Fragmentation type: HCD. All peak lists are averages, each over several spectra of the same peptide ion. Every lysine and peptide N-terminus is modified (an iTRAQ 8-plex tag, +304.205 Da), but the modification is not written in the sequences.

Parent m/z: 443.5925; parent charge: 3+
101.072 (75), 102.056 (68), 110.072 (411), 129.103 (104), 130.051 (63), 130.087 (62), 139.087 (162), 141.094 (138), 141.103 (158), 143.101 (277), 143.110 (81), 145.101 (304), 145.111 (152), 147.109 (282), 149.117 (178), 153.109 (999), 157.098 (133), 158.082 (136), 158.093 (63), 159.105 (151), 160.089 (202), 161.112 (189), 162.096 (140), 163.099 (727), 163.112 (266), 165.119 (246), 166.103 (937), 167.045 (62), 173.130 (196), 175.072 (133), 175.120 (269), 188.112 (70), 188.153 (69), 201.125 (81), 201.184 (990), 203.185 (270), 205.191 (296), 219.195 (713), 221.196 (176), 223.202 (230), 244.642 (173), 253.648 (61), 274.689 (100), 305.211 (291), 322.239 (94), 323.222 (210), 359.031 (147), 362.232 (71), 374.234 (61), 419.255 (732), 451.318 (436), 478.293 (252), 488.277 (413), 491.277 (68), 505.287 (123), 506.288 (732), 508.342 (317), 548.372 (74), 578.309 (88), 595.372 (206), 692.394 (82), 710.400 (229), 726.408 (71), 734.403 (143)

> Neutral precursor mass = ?
Taking the proton mass 1.00728 off the m/z and then multiplying by 3 gives 1327.756 Da.

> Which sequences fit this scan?
NSLDSGK, probability 99%

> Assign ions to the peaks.
451.318 y1, 508.342 y2, 595.372 y3, 710.400 y4, 419.255 b1, 506.288 b2, 734.403 b4, 692.394 y4-H2O, 488.277 b2-H2O, 478.293 a2, 305.211 intact tag

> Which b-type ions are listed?
b1, b2 and b4.

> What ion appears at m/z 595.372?
The ion y3 accounts for m/z 595.372: the last 3 residues (SGK), charge 1+.